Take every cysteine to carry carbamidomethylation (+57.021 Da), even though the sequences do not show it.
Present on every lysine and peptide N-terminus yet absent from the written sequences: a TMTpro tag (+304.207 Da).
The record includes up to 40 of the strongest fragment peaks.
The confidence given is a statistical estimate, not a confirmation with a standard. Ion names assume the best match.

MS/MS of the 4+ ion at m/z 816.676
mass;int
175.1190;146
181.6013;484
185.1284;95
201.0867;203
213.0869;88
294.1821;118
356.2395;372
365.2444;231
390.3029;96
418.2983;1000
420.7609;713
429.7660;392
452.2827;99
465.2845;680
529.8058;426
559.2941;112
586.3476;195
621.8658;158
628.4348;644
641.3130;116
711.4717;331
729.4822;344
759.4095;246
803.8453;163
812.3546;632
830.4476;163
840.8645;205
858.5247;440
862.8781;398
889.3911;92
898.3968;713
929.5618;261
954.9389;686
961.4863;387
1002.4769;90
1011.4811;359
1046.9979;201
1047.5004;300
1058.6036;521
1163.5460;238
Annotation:
175.1190 y1 +R
559.2941 y4 +QQQ
759.4095 y6 +SL
830.4476 y7 +A
961.4863 y8 +M
1163.5460 y10 +SD
812.3546 y14(2+)
862.8781 y15(2+) +T
898.3968 y16(2+) +A
954.9389 y17(2+) +I
1011.4811 y18(2+) +L
1046.9979 y19(2+) +A
418.2983 b1 +L
628.4348 b3 +PL
729.4822 b4 +T
858.5247 b5 +E
929.5618 b6 +A
1058.6036 b7 +E
803.8453 y14-NH3(2+)
889.3911 y16-H2O(2+)
1002.4769 y18-H2O(2+)
711.4717 b4-H2O
390.3029 a1
185.1284 int(LA)
201.0867 int(EA)
641.3130 int(PLTEAE)
1047.5004 y19(2+) M+1
Putative peptide: LPLTEAELALIATPPEDSDMASLQQQR, carrying a sodium ion in place of a proton (+21.982 Da) at an undetermined site (good)
Source protein: Perilipin-3 (Plin3, Q9DBG5); Species: Mus musculus; Precursor neutral mass: 3262.675 Da

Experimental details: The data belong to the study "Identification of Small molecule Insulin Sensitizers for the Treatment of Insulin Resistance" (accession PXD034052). The sample analysed here came from Mus musculus. The sample: multiplex: pooled TMTpro-16plex channels of mixed experimental conditions. The digesting enzyme was trypsin. Instrument used: Orbitrap Eclipse. Fragmentation used: HCD.